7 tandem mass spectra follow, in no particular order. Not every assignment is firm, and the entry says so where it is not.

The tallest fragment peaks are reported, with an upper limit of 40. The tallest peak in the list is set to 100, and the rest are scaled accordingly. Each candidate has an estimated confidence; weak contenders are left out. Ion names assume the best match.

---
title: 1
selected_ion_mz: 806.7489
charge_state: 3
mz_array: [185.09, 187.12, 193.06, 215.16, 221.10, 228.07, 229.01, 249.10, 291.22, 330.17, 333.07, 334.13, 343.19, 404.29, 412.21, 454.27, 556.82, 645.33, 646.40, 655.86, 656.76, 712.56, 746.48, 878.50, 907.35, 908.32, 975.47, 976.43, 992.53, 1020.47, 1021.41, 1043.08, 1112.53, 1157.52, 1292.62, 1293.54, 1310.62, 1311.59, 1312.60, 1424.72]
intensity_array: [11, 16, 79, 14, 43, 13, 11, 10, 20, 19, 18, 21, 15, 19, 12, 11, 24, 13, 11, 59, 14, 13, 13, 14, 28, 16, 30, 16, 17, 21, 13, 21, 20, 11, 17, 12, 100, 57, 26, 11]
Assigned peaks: 291.22 (y2 +K(+8)K(+8)), 404.29 (y3 +I), 746.48 (y6 +IND), 975.47 (y9 +GGD), 1112.53 (y10 +H), 556.82 (y10++), 1310.62 (y12 +PT), 655.86 (y12++), 712.56 (y13++ +I), 878.50 (y16++ +NSM), 992.53 (y18++ +DL), 1043.08 (y19++ +T), 221.10 (b2 +GY), 334.13 (b3 +L), 1292.62 (y12-H2O), 645.33 (b6-H2O), 193.06 (a2), 976.43 (y9 M+1), 1293.54 (y12-H2O M+1), 1311.59 (y12 M+1)
Leading candidate: GYLTDLNSMIPTHGGDINDIK(+8)K(+8) (prob. 99%)
Modified residues: a heavy SILAC label on K21 and a heavy SILAC label on K22
Matched intensity: 67%
Bonds covered: 11 of 21
Species: Homo sapiens

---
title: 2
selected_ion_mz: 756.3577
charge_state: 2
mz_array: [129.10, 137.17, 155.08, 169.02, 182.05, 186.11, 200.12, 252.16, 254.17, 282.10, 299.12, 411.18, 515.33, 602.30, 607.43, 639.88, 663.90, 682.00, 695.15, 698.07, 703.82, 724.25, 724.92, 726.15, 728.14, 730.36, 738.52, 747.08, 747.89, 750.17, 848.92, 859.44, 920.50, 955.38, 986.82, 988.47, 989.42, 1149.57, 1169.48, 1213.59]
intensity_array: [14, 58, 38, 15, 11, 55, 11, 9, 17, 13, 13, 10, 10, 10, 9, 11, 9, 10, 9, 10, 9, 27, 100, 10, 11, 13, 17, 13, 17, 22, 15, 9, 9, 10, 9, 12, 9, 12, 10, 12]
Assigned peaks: 155.08 (y1 +K(+8)), 955.38 (y7), 1213.59 (y9 +EE), 607.43 (y9++), 663.90 (y10++ +I), 728.14 (y11++ +Q), 186.11 (b2 +GQ), 299.12 (b3 +I), 137.17 (y1-H2O), 169.02 (b2-NH3), 282.10 (b3-NH3), 411.18 (b4-NH3)
Leading candidate: GQIEEQK(+8)EM(ox)MEK(+8) (prob. 70%); alternatively GQIEEQK(+8)EMM(ox)EK(+8) (prob. 30%)
The peaks do not settle the modification site.
Species: Homo sapiens

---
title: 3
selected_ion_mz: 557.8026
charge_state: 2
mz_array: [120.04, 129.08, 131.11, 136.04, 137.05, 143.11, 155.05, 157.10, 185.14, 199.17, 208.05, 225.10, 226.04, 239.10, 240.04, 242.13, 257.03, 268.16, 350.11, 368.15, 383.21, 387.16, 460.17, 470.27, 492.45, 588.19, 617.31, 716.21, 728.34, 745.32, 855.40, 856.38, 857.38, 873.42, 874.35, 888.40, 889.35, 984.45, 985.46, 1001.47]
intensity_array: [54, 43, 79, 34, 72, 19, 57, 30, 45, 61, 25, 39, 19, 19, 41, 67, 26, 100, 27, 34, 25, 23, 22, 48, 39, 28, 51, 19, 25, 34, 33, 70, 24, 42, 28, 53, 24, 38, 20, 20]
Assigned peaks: 155.05 (y1 +K(+8)), 268.16 (y2 +L), 383.21 (y3 +D), 470.27 (y4 +S), 617.31 (y5 +F), 745.32 (y6 +Q), 873.42 (y7 +Q), 1001.47 (y8 +Q), 242.13 (b2 +IQ), 137.05 (y1-H2O), 728.34 (y6-NH3), 225.10 (b2-NH3), 120.04 (imm(F)), 874.35 (y7 M+1)
Leading candidate: IQQQFSDLK(+8) (prob. 99%)
Modified residues: a heavy SILAC label on K9
Matched intensity: 43%
Bonds covered: 8 of 8
Species: Homo sapiens

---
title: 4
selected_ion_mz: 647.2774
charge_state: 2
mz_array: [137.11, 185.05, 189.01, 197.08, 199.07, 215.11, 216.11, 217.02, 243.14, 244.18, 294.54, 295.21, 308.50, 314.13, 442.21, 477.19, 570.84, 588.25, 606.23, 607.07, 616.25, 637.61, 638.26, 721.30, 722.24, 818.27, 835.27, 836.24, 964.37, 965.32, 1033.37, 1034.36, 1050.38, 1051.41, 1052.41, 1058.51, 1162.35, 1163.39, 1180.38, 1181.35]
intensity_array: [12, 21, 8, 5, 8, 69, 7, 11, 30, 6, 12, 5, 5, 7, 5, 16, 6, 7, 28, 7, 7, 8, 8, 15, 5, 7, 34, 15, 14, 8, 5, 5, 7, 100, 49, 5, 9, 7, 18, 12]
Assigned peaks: 185.05 (y1 +R(+10)), 314.13 (y2 +E), 477.19 (y3 +Y), 606.23 (y4 +E), 721.30 (y5 +D), 835.27 (y6 +N), 964.37 (y7 +E), 1051.41 (y8 +S), 1180.38 (y9 +E), 243.14 (b2 +LE), 588.25 (y4-H2O), 818.27 (y6-NH3), 1033.37 (y8-H2O), 1162.35 (y9-H2O), 442.21 (b4-NH3), 215.11 (a2), 638.26 (parent-H2O++), 607.07 (y4 M+1), 722.24 (y5 M+1), 836.24 (y6 M+1), 965.32 (y7 M+1), 1052.41 (y8 M+1), 1181.35 (y9 M+1)
Leading candidate: LESENDEYER(+10) (prob. 99%)
Modified residues: a heavy SILAC label on R10
Matched intensity: 80%
Bonds covered: 9 of 9
Species: Homo sapiens

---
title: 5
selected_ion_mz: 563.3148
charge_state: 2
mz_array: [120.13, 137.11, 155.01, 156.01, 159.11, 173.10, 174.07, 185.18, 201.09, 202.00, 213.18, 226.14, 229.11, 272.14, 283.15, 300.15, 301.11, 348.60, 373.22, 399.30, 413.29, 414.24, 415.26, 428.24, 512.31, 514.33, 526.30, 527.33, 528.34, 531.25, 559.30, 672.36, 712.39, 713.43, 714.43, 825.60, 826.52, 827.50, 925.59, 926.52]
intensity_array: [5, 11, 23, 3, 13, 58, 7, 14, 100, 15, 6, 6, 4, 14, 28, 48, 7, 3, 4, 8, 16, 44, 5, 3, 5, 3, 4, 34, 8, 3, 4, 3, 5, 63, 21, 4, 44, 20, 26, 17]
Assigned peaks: 155.01 (y1 +K(+8)), 226.14 (y2 +A), 283.15 (y3 +G), 414.24 (y4 +M), 527.33 (y5 +L), 713.43 (y6 +W), 826.52 (y7 +L), 925.59 (y8 +V), 201.09 (b2 +AE), 300.15 (b3 +V), 413.29 (b4 +L), 712.39 (b6 +WL), 137.11 (y1-H2O), 173.10 (a2), 272.14 (a3), 159.11 (imm(W)), 415.26 (y4 M+1), 528.34 (y5 M+1), 714.43 (y6 M+1), 827.50 (y7 M+1), 926.52 (y8 M+1)
Leading candidate: AEVLWLMGAK(+8) (prob. 99%)
Modified residues: a heavy SILAC label on K10
Matched intensity: 85%
Bonds covered: 8 of 9
Species: Homo sapiens

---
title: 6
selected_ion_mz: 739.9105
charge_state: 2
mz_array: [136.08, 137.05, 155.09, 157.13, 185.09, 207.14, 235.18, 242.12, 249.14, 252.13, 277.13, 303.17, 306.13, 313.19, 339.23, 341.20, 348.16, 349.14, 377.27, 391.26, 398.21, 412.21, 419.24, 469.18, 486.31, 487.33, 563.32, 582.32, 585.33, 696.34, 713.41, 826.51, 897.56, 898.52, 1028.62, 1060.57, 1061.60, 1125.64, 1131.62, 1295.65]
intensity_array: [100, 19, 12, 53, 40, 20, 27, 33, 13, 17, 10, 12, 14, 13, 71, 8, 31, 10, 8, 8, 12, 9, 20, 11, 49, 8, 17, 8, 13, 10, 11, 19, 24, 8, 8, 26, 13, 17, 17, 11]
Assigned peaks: 155.09 (y1 +K(+8)), 242.12 (y2 +S), 339.23 (y3 +P), 486.31 (y4 +F), 585.33 (y5 +V), 713.41 (y6 +Q), 826.51 (y7 +L), 897.56 (y8 +A), 1060.57 (y9 +Y), 1131.62 (y10 +A), 185.09 (b2 +AI), 348.16 (b3 +Y), 419.24 (b4 +A), 582.32 (b5 +Y), 469.18 (y4-NH3), 696.34 (y6-NH3), 157.13 (a2), 391.26 (a4), 136.08 (imm(Y)), 487.33 (y4 M+1), 898.52 (y8 M+1), 1061.60 (y9 M+1)
Leading candidate: AIYAYALQVFPSK(+8) (prob. 99%)
Modified residues: a heavy SILAC label on K13
Matched intensity: 71%
Bonds covered: 11 of 12
Species: Homo sapiens

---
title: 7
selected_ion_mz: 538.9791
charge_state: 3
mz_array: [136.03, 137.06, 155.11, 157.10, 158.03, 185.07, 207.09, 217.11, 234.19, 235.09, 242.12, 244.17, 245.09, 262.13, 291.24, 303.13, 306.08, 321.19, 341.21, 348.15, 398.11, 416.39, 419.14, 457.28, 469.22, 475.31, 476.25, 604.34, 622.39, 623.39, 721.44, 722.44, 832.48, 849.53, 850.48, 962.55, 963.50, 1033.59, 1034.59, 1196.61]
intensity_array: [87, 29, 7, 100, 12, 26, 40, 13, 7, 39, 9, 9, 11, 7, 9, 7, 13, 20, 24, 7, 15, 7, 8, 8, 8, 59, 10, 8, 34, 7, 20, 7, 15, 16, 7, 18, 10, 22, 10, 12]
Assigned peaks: 155.11 (y1 +K(+8)), 291.24 (y2 +K(+8)), 475.31 (y4 +PS), 622.39 (y5 +F), 721.44 (y6 +V), 849.53 (y7 +Q), 962.55 (y8 +L), 1033.59 (y9 +A), 1196.61 (y10 +Y), 185.07 (b2 +AI), 348.15 (b3 +Y), 419.14 (b4 +A), 457.28 (y4-H2O), 604.34 (y5-H2O), 832.48 (y7-NH3), 416.39 (y7-H2O++), 157.10 (a2), 136.03 (imm(Y)), 476.25 (y4 M+1), 623.39 (y5 M+1), 722.44 (y6 M+1), 850.48 (y7 M+1), 963.50 (y8 M+1), 1034.59 (y9 M+1)
Leading candidate: AIYAYALQVFPSK(+8)K(+8) (prob. 99%)
Modified residues: a heavy SILAC label on K13 and a heavy SILAC label on K14
Matched intensity: 66%
Bonds covered: 11 of 13
Species: Homo sapiens

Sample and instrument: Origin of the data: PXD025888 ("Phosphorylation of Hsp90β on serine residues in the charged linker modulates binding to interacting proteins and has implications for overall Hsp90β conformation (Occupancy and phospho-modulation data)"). The sample comes from Homo sapiens. The measurements were made on Orbitrap Fusion. Low-resolution MS/MS; allow 0.5 m/z on fragment masses.